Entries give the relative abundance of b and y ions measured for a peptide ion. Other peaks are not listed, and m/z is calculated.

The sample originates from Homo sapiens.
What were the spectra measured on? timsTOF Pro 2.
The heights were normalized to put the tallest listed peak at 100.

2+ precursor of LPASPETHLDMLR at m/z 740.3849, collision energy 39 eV
369.21 ... 100 <b4>, 419.24 ... 69 <y3>, 466.27 ... 79 <b5>, 534.27 ... 45 <y4>, 595.31 ... 86 <b6>, 647.35 ... 74 <y5>, 696.36 ... 51 <b7>, 784.41 ... 33 <y6>, 833.42 ... 36 <b8>, 885.46 ... 33 <y7>,
946.50 ... 60 <b9>, 1014.50 ... 15 <y8>, 1111.56 ... 74 <y9>, 1198.59 ... 73 <y10>, 1269.63 ... 34 <y11>, 1366.68 ... 23 <y12>

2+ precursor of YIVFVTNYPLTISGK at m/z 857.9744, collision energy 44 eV
277.15 ... 40 <b2>, 291.17 ... 52 <y3>, 376.22 ... 54 <b3>, 404.25 ... 28 <y4>, 505.30 ... 35 <y5>, 523.29 ... 26 <b4>, 622.36 ... 26 <b5>, 715.43 ... 100 <y7>, 723.41 ... 39 <b6>, 837.45 ... 19 <b7>,
878.50 ... 16 <y8>, 992.54 ... 38 <y9>, 1000.51 ... 22 <b8>, 1093.59 ... 41 <y10>, 1097.57 ... 18 <b9>, 1192.66 ... 26 <y11>, 1339.73 ... 17 <y12>, 1438.79 ... 22 <y13>

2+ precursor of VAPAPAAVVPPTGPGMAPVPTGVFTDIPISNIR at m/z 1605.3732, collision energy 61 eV
677.40 ... 95 <b8>, 699.41 ... 65 <y6>, 776.47 ... 95 <b9>, 812.50 ... 100 <y7>, 1071.62 ... 55 <b12>

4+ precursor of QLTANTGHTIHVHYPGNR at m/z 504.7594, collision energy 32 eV
346.18 ... 14 <y3>, 372.18 ... 12 <y6(2+)>, 421.72 ... 16 <y7(2+)>, 443.24 ... 100 <y4>, 546.79 ... 12 <y9(2+)>, 597.31 ... 13 <y10(2+)>, 606.30 ... 21 <y5>, 629.33 ... 6 <b6>, 665.84 ... 10 <y11(2+)>, 694.35 ... 17 <y12(2+)>,
743.36 ... 84 <y6>, 744.88 ... 11 <y13(2+)>, 801.90 ... 12 <y14(2+)>, 842.43 ... 6 <y7>, 887.94 ... 7 <y16(2+)>, 979.49 ... 11 <y8>, 1092.57 ... 6 <y9>